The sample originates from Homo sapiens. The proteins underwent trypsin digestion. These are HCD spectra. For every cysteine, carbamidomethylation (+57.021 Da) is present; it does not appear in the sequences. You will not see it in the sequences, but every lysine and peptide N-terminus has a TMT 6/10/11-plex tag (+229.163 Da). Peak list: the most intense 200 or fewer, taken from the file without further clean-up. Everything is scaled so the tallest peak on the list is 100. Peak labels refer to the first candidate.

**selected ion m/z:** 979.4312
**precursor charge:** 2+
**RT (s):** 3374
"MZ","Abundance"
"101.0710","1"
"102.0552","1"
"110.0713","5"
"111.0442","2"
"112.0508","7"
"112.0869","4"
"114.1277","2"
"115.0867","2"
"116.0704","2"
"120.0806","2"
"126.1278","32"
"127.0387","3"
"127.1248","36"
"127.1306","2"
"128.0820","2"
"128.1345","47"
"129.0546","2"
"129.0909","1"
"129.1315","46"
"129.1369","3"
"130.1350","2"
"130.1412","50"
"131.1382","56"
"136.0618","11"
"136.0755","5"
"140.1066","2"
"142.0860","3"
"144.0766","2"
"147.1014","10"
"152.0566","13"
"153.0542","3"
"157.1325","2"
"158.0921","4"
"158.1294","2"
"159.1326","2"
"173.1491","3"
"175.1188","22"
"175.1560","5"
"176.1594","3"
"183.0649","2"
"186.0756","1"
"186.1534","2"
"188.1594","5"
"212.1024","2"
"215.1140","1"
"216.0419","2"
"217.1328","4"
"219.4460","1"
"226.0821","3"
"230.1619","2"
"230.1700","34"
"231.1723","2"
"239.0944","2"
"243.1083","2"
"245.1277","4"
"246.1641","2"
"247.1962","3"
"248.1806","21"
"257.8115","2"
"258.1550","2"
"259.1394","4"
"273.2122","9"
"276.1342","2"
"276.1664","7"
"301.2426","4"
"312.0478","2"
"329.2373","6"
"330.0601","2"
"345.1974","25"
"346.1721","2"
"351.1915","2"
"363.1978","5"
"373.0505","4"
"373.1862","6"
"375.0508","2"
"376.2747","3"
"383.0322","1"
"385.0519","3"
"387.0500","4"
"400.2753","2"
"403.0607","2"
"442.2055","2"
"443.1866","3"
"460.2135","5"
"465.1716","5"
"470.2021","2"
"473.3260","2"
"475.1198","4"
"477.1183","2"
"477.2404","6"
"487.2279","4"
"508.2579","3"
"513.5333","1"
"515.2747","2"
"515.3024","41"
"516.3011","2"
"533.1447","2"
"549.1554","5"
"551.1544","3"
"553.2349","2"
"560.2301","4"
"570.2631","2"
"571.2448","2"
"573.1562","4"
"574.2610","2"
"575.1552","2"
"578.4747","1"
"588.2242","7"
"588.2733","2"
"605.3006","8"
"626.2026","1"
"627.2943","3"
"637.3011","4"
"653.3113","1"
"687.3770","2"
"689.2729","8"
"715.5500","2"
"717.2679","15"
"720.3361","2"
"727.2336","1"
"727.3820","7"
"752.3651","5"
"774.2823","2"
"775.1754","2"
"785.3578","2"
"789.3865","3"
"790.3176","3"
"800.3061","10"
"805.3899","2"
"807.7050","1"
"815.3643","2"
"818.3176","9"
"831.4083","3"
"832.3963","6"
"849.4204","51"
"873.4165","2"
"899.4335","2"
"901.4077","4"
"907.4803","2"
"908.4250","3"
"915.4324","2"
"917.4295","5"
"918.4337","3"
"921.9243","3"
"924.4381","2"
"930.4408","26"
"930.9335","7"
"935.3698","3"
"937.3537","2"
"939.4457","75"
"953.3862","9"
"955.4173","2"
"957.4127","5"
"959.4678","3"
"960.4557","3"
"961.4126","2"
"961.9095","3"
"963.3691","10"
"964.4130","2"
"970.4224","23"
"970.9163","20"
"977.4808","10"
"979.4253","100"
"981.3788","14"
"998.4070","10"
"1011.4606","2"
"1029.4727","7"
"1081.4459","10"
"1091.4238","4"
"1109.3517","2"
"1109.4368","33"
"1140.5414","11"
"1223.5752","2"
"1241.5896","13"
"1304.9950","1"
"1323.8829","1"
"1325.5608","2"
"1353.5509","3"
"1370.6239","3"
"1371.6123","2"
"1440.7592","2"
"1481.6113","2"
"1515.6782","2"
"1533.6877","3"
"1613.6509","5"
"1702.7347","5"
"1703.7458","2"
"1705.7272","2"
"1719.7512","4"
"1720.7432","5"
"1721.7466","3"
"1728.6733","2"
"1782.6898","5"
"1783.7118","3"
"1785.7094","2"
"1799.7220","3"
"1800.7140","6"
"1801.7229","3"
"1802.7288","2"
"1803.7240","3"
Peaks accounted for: y1 175.1188; y2 276.1664; y3 363.1978; y4 477.2404; y5 605.3006; y6 752.3651; y7 849.4204; y8 977.4808; y9 1140.5414; y10 1241.5896; y11 1370.6239; y12 1613.6509; b1 345.1974; b2 588.2242; b3 717.2679; b4 818.3176; b5 981.3788; b6 1109.4368; b8 1353.5509; b9 1481.6113; y1-17 158.0921; y2-18 258.1550; y2-17 259.1394; y3-17 346.1721; y4-17 460.2135; y5-17 588.2733; y7-18 831.4083; y7-17 832.3963; y8-18 959.4678; y8-17 960.4557; y10-18 1223.5752; b4-18 800.3061; b5-18 963.3691; b6-18 1091.4238; a2 560.2301; a3 689.2729; a4 790.3176; a5 953.3862; a6 1081.4459; a8 1325.5608; precursor-98^2+ 930.4408; precursor-18^2+ 970.4224; precursor^2+ 979.4253; internal QN-28 215.1140; internal PF-28 217.1328; internal QN 243.1083; internal PF 245.1277; internal FQ 276.1342; internal QPF 373.1862; internal PFQN 487.2279; internal PFQNS 574.2610; imm Q 101.0710; imm E 102.0552; imm R-17 112.0869; imm F 120.0806; imm Y 136.0755; imm Y(ph) 216.0419; intact tag 230.1700; reporter ion 126.1278; reporter ion 127.1248; reporter ion 127.1306; reporter ion 128.1345; reporter ion 129.1315; reporter ion 129.1369; reporter ion 130.1350; reporter ion 130.1412; reporter ion 131.1382; intact tag iso1 231.1723; precursor-18^2+ iso1 970.9163
Best match: DY(ph)ETYQPFQNSTR (confident, 99%)
Formula: C80[13C]4H122N20[15N]O31P
Calculated monoisotopic mass: 1956.8458 Da
Error: +1.1 ppm
Backbone bonds with an ion: 12 of 12
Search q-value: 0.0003
Source protein: Catenin delta-2 (CTNND2, Q9UQB3)
Protein positions: 1153-1165
Measured neutral mass: 1956.848 Da
Order not shown by the fragments: none